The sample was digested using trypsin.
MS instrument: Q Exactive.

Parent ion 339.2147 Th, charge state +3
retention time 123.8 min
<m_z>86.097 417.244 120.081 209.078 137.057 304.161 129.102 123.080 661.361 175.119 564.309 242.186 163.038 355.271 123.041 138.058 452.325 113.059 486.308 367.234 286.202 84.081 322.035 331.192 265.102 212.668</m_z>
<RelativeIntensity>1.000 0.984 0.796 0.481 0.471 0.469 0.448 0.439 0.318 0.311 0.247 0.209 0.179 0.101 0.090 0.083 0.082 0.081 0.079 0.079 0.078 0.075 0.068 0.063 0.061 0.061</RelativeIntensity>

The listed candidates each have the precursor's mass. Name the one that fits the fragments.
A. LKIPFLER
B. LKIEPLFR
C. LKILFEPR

Which one? A, LKIPFLER.

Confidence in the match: 0.99
Interpreted peaks:
84.08: K-NH3 immonium
86.10: L/I immonium
120.08: F immonium
175.12: y1
242.19: b2
304.16: y2
331.19: y5++
355.27: b3
417.24: y3
452.33: b4
486.31: int. KIPF
564.31: y4
661.36: y5